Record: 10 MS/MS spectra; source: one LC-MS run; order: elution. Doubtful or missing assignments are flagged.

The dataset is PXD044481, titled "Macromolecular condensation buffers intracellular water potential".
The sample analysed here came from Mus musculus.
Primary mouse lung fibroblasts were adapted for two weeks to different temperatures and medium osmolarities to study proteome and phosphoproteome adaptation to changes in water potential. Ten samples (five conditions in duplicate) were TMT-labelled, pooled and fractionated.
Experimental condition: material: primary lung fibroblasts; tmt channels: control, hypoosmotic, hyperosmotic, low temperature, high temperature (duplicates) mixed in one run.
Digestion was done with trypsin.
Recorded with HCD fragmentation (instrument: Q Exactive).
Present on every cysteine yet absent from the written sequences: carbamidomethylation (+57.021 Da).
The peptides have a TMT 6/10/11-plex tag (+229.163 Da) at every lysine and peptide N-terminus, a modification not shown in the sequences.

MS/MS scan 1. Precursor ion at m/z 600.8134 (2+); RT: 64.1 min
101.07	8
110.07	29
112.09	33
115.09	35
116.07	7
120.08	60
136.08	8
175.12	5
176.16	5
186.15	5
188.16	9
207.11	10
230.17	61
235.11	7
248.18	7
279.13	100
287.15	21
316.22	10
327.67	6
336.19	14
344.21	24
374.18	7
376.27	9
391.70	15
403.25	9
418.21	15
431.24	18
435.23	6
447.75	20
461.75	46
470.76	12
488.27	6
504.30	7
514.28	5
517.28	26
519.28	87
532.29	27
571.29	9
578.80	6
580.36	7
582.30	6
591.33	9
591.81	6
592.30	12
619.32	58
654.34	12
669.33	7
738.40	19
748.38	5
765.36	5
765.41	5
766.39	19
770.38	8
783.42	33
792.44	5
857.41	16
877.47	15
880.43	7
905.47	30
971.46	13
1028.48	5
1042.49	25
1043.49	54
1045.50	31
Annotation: 112.09 imm. R-NH3, 120.08 imm. F, 136.08 imm. Y, 207.11 internal-SF-CO, 230.17 cleaved tag, 235.11 internal-SF, 279.13 y2, 316.22 a1, 344.21 b1, 403.25 a2, 418.21 y3-NH3, 431.24 b2, 435.23 y3, 461.75 b6²⁺, 504.30 a3, 514.28 b3-H2O, 532.29 b3, 582.30 y4, 591.33 a4, 591.81 prec-H2O²⁺, 592.30 prec-NH3²⁺, 619.32 b4, 669.33 y5, 738.40 a5, 748.38 b5-H2O, 766.39 b5, 770.38 y6, 857.41 y7, 905.47 b6-NH3
Proposed peptides:
- NSTSFRPY - 0.99
Mods: only the fixed ones | Chemical formula: C51[13C]4H82N13[15N]O16

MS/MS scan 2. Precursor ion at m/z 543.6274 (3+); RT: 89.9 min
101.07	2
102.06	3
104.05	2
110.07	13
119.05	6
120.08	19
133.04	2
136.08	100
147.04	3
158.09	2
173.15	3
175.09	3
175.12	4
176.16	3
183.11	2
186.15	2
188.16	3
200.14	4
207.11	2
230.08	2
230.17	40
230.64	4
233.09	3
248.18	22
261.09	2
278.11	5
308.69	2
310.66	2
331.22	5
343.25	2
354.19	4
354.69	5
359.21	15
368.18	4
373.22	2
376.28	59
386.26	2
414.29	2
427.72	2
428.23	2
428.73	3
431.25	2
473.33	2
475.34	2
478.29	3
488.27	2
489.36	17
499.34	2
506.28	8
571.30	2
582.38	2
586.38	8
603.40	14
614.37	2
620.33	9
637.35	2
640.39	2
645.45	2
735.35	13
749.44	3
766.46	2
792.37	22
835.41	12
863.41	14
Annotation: 102.06 imm. E, 120.08 imm. F, 136.08 imm. Y, 230.08 internal-ND, 230.17 cleaved tag, 278.11 internal-YN, 331.22 a1, 359.21 b1, 376.28 y1, 478.29 a2, 488.27 b2-H2O, 489.36 y2, 506.28 b2, 586.38 y3-NH3, 603.40 y3, 620.33 b3, 735.35 b4, 749.44 y4-NH3, 766.46 y4, 792.37 b5, 835.41 a6, 863.41 b6
Proposed peptides:
- EFNDGAYNIK - 0.99
Mods: only the fixed ones | Chemical formula: C68[13C]8H115N15[15N]2O22

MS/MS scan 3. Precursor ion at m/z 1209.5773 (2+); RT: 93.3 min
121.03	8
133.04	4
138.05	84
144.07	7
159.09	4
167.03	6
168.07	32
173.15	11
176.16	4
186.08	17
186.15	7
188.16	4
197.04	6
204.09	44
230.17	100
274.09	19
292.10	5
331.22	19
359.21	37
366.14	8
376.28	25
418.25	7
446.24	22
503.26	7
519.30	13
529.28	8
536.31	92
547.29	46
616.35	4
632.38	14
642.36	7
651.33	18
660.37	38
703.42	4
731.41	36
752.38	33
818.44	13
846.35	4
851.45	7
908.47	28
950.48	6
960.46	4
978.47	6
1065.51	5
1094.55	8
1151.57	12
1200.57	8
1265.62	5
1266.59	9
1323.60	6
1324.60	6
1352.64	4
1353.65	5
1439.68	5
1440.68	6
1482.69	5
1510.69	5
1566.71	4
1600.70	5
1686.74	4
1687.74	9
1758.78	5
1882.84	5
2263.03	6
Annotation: 133.04 imm. C(cam), 159.09 imm. W, 230.17 cleaved tag, 331.22 a1, 359.21 b1, 376.28 y1, 418.25 a2, 446.24 b2, 519.30 a3, 529.28 b3-H2O, 536.31 y2, 547.29 b3, 632.38 a4, 642.36 b4-H2O, 651.33 y3, 660.37 b4, 703.42 a5, 731.41 b5, 752.38 y4, 818.44 b6, 851.45 y5, 908.47 y6, 950.48 a7, 960.46 b7-H2O, 978.47 b7, 1065.51 b8, 1094.55 y7, 1151.57 y8, 1265.62 y9, 1266.59 b10, 1323.60 b11, 1324.60 b11 isotope, 1352.64 y10, 1353.65 y10 isotope, 1439.68 y11, 1440.68 y11 isotope, 1566.71 b13, 1686.74 y13, 1687.74 y13 isotope
Proposed peptides:
- ESTLASCSSNGWGVTDCK selected as M+1 - 0.99
Mods: only the fixed ones | Chemical formula: C94[13C]8H163N25[15N]2O36S2

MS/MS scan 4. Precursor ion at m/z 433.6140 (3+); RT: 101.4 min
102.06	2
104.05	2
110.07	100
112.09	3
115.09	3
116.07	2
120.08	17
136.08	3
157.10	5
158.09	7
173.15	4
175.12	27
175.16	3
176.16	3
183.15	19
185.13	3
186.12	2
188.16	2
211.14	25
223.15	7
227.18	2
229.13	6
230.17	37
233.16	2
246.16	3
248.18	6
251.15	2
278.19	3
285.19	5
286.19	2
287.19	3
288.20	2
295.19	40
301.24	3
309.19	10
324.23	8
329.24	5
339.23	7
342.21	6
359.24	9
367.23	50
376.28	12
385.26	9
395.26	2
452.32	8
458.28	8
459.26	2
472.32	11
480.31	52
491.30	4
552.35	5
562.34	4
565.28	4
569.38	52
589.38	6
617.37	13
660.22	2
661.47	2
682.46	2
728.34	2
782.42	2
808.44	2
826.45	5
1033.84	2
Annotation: 110.07 imm. H, 112.09 imm. R-NH3, 158.09 y1-NH3, 175.12 y1, 183.15 internal-IP-CO, 185.13 internal-LA, 211.14 internal-IP, 223.15 internal-IH-CO, 227.18 internal-LL, 229.13 y2-NH3, 230.17 cleaved tag, 246.16 y2, 251.15 internal-IH, 285.19 y5²⁺, 309.19 b3²⁺, 324.23 internal-IPL, 339.23 a1, 342.21 y3-NH3, 359.24 y3, 367.23 b1, 395.26 internal-PLLA, 452.32 a2, 472.32 y4, 480.31 b2, 552.35 y5-NH3, 569.38 y5, 589.38 a3, 617.37 b3, 682.46 y6
Proposed peptides:
- HIHIPLLAR - 0.99
Mods: only the fixed ones | Chemical formula: C58[13C]4H104N17[15N]O12

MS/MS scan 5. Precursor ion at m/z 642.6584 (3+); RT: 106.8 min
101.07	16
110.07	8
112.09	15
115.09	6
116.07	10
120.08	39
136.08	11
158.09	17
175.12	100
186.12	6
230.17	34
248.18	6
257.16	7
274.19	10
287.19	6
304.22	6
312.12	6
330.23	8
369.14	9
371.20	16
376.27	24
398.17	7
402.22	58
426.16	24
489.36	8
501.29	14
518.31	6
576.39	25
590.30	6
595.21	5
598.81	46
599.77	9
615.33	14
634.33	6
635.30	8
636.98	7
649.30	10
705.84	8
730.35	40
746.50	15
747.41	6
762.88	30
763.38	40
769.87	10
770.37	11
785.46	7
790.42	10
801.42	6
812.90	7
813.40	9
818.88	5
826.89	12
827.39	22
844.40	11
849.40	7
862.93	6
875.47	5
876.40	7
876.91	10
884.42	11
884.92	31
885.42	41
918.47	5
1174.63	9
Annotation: no ion series assigned
Proposed peptides: no peptide assigned

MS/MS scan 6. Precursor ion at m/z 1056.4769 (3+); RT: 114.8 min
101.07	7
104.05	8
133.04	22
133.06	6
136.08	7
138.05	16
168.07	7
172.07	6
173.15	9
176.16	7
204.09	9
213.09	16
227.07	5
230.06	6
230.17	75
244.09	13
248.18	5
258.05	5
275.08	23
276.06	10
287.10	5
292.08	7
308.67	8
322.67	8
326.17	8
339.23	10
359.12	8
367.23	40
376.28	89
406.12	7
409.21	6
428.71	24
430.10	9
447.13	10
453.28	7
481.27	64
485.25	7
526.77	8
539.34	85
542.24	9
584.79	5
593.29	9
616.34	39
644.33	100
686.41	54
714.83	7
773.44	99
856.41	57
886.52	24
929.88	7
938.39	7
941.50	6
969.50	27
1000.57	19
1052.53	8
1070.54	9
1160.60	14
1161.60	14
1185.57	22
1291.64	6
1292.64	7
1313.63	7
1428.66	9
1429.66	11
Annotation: 101.07 imm. Q, 104.05 imm. M, 133.04 imm. C(cam), 136.08 imm. Y, 172.07 internal-NG, 213.09 internal-PD, 230.17 cleaved tag, 244.09 internal-DQ, 275.08 internal-CN, 276.06 internal-DC, 287.10 internal-NGD, 292.08 internal-MC, 322.67 b3²⁺, 326.17 internal-PDL, 339.23 a1, 359.12 internal-DQD, 367.23 b1, 376.28 y1, 406.12 internal-MCN, 428.71 b5²⁺, 447.13 internal-DCNG, 453.28 a2, 481.27 b2, 485.25 b6²⁺, 526.77 b7-H2O²⁺, 539.34 y2, 542.24 internal-PDLTD, 593.29 b8²⁺, 616.34 a3, 644.33 b3, 686.41 y3, 714.83 b10²⁺, 773.44 y4, 856.41 b5, 886.52 y5, 941.50 a6, 969.50 b6, 1000.57 y6, 1052.53 b7-H2O, 1070.54 b7, 1160.60 y7, 1161.60 y7 isotope, 1185.57 b8, 1291.64 y8, 1292.64 y8 isotope, 1313.63 b9, 1428.66 b10, 1429.66 b10 isotope
Proposed peptides:
- HNYPDLTDQDCNGDMCNLSFYK selected as M+2 - 0.80
- HNYPDLTDQDCN(+0.98)GDMCNLSFYK selected as M+1 - 0.15

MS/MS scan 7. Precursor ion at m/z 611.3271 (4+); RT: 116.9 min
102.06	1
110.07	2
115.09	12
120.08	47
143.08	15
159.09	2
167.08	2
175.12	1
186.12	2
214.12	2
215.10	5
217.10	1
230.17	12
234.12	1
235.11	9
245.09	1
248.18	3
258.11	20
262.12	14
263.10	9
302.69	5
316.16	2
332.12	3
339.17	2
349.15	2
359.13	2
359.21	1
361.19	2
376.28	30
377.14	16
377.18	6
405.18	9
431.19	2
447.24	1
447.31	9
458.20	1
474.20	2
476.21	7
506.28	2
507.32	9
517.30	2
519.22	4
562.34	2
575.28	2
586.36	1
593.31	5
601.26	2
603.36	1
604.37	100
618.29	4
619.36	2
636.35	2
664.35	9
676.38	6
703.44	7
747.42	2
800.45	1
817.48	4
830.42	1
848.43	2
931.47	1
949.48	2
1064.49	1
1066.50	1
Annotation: 102.06 imm. E, 120.08 imm. F, 230.17 cleaved tag, 359.21 b1, 376.28 y1, 405.18 internal-EFAG, 447.31 y2, 506.28 b2, 562.34 y3, 593.31 b3, 619.36 y4, 636.35 a4, 664.35 b4, 676.38 y5, 747.42 y6, 830.42 b6-H2O, 848.43 b6, 931.47 b7-H2O, 949.48 b7
Proposed peptides:
- EFSAPSTPTGTLEFAGGDAK selected as M+1 - 0.90
Mods: only the fixed ones | Chemical formula: C103[13C]8H171N23[15N]2O36

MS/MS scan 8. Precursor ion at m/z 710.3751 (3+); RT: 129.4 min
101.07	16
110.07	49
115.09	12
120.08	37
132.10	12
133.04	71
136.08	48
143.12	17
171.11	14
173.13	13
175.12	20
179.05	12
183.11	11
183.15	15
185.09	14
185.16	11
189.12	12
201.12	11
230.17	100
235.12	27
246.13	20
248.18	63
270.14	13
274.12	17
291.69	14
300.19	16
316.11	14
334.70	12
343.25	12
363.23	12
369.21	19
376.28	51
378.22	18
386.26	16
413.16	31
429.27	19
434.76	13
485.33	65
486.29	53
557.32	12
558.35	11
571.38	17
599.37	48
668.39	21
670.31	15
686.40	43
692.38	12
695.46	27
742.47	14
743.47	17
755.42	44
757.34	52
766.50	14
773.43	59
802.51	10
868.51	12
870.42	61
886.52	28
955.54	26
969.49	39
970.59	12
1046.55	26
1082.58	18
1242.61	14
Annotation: 110.07 imm. H, 133.04 imm. C(cam), 179.05 y1, 230.17 cleaved tag, 300.19 internal-VLS, 316.11 y2, 413.16 y3, 429.27 b3, 486.29 b4, 571.38 a5, 599.37 b5, 668.39 b6-H2O, 670.31 y5, 686.40 b6, 755.42 b7-H2O, 757.34 y6, 773.43 b7, 868.51 b8-H2O, 870.42 y7, 886.52 b8, 969.49 y8, 1046.55 b9, 1082.58 y9, 1242.61 y10
Proposed peptides:
- AGAGLSSLCLVLSTRPHC selected as M+1 - 0.99
Mods: only the fixed ones | Chemical formula: C87[13C]4H155N26[15N]O27S2

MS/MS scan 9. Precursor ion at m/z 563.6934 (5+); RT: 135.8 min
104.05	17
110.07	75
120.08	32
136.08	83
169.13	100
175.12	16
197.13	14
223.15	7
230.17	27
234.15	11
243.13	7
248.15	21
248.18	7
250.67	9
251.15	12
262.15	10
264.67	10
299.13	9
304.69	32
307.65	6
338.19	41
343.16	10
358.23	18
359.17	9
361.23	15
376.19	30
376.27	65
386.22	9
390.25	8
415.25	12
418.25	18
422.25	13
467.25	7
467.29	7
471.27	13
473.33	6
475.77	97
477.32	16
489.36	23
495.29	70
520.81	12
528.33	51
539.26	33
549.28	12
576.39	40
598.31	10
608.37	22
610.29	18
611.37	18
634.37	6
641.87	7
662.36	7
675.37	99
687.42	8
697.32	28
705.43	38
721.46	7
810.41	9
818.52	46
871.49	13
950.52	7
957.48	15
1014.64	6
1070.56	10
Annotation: 104.05 imm. M, 110.07 imm. H, 120.08 imm. F, 136.08 imm. Y, 175.12 y1, 223.15 internal-HI-CO, 230.17 cleaved tag, 248.15 b2²⁺, 251.15 internal-HI, 262.15 y2, 299.13 internal-NPS, 304.69 b3²⁺, 343.16 internal-LND, 358.23 b1, 359.17 y3-NH3, 361.23 b4²⁺, 376.19 y3, 418.25 b5²⁺, 467.25 b6-NH3²⁺, 467.29 a2, 475.77 b6²⁺, 495.29 b2, 539.26 y4, 549.28 internal-PSNLH, 598.31 b8²⁺, 608.37 b3, 610.29 y5, 662.36 internal-PSNLHL, 697.32 y6, 721.46 b4, 810.41 y7, 950.52 b6, 957.48 y8, 1070.56 y9
Proposed peptides:
- QHILNDMNPSNLHLFISAYNSR selected as M+1 - 0.98
Mods: only the fixed ones | Chemical formula: C121[13C]4H194N35[15N]O36S

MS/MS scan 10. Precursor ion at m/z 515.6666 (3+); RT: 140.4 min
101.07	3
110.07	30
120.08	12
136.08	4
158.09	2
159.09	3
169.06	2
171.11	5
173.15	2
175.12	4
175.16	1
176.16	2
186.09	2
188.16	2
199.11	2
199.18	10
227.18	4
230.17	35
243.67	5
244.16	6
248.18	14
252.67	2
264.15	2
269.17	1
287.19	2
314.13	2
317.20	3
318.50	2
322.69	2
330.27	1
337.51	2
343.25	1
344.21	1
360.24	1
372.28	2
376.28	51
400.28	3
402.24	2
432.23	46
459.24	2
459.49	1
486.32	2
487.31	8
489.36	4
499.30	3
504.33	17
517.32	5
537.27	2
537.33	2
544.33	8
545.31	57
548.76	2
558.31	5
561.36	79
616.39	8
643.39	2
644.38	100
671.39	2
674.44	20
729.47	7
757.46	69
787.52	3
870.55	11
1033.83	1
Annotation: 101.07 imm. Q, 158.09 internal-GQ-CO, 171.11 internal-LG, 186.09 internal-GQ, 199.18 internal-LL-CO, 227.18 internal-LL, 230.17 cleaved tag, 244.16 y2-NH3²⁺, 252.67 y2²⁺, 317.20 b1, 376.28 y1, 432.23 b2, 486.32 y2-H2O, 487.31 y2-NH3, 504.33 y2, 517.32 a3, 544.33 y3-NH3, 545.31 b3, 561.36 y3, 616.39 a4, 644.38 b4, 674.44 y4, 729.47 a5, 757.46 b5, 787.52 y5, 870.55 b6
Proposed peptides:
- SDIVLLLGQK selected as M+1 - 0.99
Mods: only the fixed ones | Chemical formula: C65[13C]8H128N14[15N]2O19